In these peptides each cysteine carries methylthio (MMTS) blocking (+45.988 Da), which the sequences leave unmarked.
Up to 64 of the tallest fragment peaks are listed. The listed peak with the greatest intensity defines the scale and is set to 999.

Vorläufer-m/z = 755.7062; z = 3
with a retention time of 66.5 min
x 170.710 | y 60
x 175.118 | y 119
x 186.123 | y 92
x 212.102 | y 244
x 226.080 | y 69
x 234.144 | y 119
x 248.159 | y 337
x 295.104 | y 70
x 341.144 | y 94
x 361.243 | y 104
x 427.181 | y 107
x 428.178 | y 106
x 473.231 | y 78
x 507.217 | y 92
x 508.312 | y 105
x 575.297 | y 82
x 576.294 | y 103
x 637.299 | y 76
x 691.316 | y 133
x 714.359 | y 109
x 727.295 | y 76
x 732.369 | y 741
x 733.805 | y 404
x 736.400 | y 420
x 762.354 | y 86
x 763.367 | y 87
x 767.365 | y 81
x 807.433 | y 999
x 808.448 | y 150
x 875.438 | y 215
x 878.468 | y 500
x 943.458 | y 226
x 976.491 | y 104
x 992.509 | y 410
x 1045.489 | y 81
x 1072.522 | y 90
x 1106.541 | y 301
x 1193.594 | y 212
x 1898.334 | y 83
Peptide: KKMDASAPNESNNAANNFLTK - probable
Chemical formula: C94H153N29O34S
Precursor error: +5.0 ppm
Share of listed intensity explained: 68%
From protein: Arrestin-related trafficking adapter 3 (ALY2, P47029)
Residues: 124-144
Measured neutral mass: 2264.097 Da
Fragment assignments:
212.10  internal-PN
248.16  y2
341.14  internal-PNE
361.24  y3
428.18  internal-PNES
508.31  y4
637.30  b12 2+
714.36  b7-H2O
732.37  b7
736.40  y6
767.37  y14 2+
807.43  y7
878.47  y8
943.46  b9
992.51  y9
1072.52  b10
1106.54  y10
1193.59  y11

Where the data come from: The analysed material came from Saccharomyces cerevisiae. Sample details: material: whole cell lysate, affinity pulldown eluate; medium: YPD; time: mid-exponential phase. Proteins were subjected to digestion with trypsin. Spectra from Q Exactive.